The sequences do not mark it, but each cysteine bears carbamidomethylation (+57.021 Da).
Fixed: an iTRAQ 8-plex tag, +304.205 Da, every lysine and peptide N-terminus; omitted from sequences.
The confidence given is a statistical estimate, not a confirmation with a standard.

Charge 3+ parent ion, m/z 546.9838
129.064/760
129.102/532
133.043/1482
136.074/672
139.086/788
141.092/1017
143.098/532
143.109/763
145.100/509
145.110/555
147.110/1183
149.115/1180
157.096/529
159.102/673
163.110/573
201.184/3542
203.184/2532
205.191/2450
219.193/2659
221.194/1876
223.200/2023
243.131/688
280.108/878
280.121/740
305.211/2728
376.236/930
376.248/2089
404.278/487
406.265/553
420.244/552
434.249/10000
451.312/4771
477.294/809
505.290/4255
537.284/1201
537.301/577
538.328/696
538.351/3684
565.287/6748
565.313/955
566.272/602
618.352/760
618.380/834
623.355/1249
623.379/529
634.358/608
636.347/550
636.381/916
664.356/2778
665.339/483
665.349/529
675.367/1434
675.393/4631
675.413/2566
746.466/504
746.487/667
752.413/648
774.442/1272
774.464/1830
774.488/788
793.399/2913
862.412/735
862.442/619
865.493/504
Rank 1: AEIGVIEGDK - secure
Modifications: only the fixed ones
Monoisotopic mass: 1637.9450 Da
Cleavages seen: 8 of 9
Species: Felis catus
Measured neutral mass: 1637.930 Da
Residues the ladder does not order: G8-D9
Peaks accounted for: 451.312 [y1]; 675.393 [b4]; 505.290 [b2]; 305.211 [cleaved tag]; 376.248 [b1]; 774.464 [b5]; 623.355 [y3]; 618.380 [b3]; 477.294 [a2]; 752.413 [y4]; 865.493 [y5]; 746.466 [a5]

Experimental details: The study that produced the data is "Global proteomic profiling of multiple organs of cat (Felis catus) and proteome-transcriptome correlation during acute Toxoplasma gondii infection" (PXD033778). Organism: Felis catus. Cleavage enzyme: trypsin. Which instrument? TripleTOF 5600.